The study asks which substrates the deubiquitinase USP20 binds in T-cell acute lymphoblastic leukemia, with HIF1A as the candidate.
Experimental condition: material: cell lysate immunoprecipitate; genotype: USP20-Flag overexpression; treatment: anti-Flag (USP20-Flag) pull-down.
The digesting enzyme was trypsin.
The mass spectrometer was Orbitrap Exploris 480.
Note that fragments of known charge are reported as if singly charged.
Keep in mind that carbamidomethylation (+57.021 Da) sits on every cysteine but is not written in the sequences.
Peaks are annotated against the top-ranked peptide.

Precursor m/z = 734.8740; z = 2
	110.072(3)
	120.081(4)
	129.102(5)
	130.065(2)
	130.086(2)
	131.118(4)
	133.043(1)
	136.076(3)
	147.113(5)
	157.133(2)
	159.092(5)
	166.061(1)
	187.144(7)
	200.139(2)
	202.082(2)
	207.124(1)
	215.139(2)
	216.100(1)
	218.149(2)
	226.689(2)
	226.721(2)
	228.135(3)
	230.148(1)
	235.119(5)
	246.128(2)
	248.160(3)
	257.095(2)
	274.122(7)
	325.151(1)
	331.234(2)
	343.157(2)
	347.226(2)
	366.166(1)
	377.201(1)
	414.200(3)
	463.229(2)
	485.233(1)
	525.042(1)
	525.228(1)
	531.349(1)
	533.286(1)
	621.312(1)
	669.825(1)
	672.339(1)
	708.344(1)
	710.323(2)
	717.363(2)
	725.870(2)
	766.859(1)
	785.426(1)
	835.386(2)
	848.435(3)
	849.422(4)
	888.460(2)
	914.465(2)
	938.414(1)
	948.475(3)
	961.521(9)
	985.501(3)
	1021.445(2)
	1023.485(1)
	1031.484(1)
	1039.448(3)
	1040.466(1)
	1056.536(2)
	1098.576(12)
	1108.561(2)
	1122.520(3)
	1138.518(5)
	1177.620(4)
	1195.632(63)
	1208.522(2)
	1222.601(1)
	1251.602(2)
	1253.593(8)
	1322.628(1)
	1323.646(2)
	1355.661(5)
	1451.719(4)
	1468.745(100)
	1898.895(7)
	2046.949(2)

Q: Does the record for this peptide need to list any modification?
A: No, none to report.

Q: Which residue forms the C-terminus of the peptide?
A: Lysine, i.e. K.

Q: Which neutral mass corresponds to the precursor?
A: 1467.733 Da, calculated as (m/z − 1.00728) × 2.

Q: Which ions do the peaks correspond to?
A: imm(H) = 110.072; y1-H2O = 129.102; y1-NH3 = 130.086; imm(C(cam)) = 133.043; y1 = 147.113; y2-H2O = 230.148; a2 = 246.128; y2 = 248.160; b2 = 274.122; y3 = 347.226; PHLD internal = 463.229; y5 = 533.286; b5 = 621.312; y12-NH3(2+) = 669.825; prec-H2O(2+) = 725.870; y8 = 848.435; y9 = 961.521; y10 = 1098.576; b10 = 1122.520; y11-H2O = 1177.620; y11 = 1195.632; b12 = 1322.628; y12 = 1355.661; prec = 1468.745

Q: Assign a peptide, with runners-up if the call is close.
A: LCPHLDSIGEVTK
Chance of being right: 99%

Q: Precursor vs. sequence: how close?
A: The deviation from the calculated m/z of 734.8769 is -3.9 ppm.

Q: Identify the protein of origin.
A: Ubiquitin carboxyl-terminal hydrolase 20 (USP20, Q9Y2K6), residues 7 to 19.

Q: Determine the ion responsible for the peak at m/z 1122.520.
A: The identity of the m/z 1122.520 peak is b10: the first 10 residues (LCPHLDSIGE), charge 1+.